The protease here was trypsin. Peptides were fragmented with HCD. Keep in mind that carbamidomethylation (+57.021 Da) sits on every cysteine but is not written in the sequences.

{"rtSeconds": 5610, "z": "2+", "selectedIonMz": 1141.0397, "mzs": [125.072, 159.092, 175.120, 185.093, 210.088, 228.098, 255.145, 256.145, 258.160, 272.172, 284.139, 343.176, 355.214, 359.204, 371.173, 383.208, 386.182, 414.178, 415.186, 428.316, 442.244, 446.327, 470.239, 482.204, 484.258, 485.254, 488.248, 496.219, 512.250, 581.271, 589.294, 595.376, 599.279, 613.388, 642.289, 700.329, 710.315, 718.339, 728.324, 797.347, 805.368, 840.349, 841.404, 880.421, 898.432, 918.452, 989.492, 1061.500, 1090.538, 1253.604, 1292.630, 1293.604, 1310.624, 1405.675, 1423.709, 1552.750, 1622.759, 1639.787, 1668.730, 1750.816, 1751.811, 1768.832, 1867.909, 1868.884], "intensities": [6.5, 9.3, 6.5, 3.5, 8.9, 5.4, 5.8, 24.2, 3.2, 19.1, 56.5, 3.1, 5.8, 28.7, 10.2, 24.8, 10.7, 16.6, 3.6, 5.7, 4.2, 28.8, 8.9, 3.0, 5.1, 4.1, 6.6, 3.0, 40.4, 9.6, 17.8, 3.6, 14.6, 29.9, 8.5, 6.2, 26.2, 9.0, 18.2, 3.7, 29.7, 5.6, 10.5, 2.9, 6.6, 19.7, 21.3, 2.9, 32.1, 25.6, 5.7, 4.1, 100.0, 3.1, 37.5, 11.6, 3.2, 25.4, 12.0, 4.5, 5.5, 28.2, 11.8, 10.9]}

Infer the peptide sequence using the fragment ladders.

The neutral mass of the precursor (m/z 1141.0397, 2+) is 2280.065 Da.

y series (read from the C-terminus; start 19.018, water plus a proton):
y1 175.120: +156.102 = R
y2 272.172: +97.052 = P
y3 359.204: +87.032 = S
y4 488.248: +129.044 = E
y5 589.294: +101.046 = T
y6 718.339: +129.045 = E
y7 805.368: +87.029 = S
y8 918.452: +113.084 = L/I
y9 989.492: +71.040 = A
y10 1090.538: +101.046 = T
y11 1253.604: +163.066 = Y
y12 1310.624: +57.020 = G
y13 1423.709: +113.085 = L/I
y14 1552.750: +129.041 = E
y15 1639.787: +87.037 = S
y16 1768.832: +129.045 = E
y17 1867.909: +99.077 = V
The gap from the last y ion to the whole peptide (MH+) is 413.16, which corresponds to a gap of unknown composition

b series (read from the N-terminus; start 1.007, a proton):
b ion 228.098: +227.091 = a gap of unknown composition
b ion 414.178: +186.080 = W
b ion 642.289: +228.111 = tentatively D + L/I, or E + V, or M + P, order unknown

Partial sequence: [227.091]WVESELGYTALSETESPR. Any L could be I.

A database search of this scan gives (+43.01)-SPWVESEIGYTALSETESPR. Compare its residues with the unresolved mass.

The gap of 227.091 is (+43.01)-SP, calculated 227.091.
Whole peptide: calculated 2280.055 Da, measured 2280.065.

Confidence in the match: 99%
Identified fragments: 159.092: imm(W); 175.120: y1; 185.093: int. SP; 210.088: b2-H2O; 228.098: b2; 255.145: y2-NH3; 256.145: int. PW-CO; 272.172: y2; 284.139: int. PW; 359.204: y3; 383.208: int. PWV; 386.182: a3; 414.178: b3; 470.239: y4-H2O; 488.248: y4; 512.250: int. PWVE; 589.294: y5; 599.279: int. PWVES; 642.289: b5; 700.329: y6-H2O; 718.339: y6; 728.324: int. PWVESE; 805.368: y7; 840.349: b7-H2O; 918.452: y8; 989.492: y9; 1090.538: y10; 1253.604: y11; 1293.604: y12-NH3; 1310.624: y12; 1423.709: y13; 1552.750: y14; 1622.759: y15-NH3; 1639.787: y15; 1750.816: y16-H2O; 1751.811: y16-NH3; 1768.832: y16; 1867.909: y17